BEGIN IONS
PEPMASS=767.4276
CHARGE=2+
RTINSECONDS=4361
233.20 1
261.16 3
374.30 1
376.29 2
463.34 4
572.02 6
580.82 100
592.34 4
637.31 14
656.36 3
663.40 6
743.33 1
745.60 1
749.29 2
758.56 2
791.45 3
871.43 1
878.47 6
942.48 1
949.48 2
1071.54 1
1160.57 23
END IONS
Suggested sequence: FLIPNASQAESK[+229.1629] (0.99)
Theoretical neutral mass: 1532.8401 Da | Precursor error: +0.3 ppm | Intensity explained: 98% | Cleavages seen: 9 of 11 | Source protein: 14-3-3 protein zeta/delta (YWHAZ, P63104) | Residues: 104-115 | Observed mass: 1532.841 Da
Matched peaks: 580.82 [y9++]; 1160.57 [y9]; 637.31 [y10++]; 878.47 [y6]; 572.02 [y9-H2O++]; 663.40 [y4]; 463.34 [y2]; 592.34 [y3]; 261.16 [b2]; 656.36 [b6]; 791.45 [y5]; 949.48 [y7]; 376.29 [y1]; 374.30 [b3]; 233.20 [a2]; 1071.54 [b10]; 871.43 [b8]; 942.48 [b9]; 743.33 [b7]

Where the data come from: The sample derives from Homo sapiens. Experimental condition: run type: fraction series; strain: Jurkat; material: cells; health: T-cell acute lymphoblastic leukemia cell line; time: 4 hours; tmt channels: vehicle (DMSO) x3, ALV1 1 µM, ALV2 1 µM; fraction: 1. Enzyme used for proteolysis: trypsin. Note that the data were acquired on Orbitrap Fusion Lumos with CID fragmentation. Fragment m/z values are accurate only to about 0.5.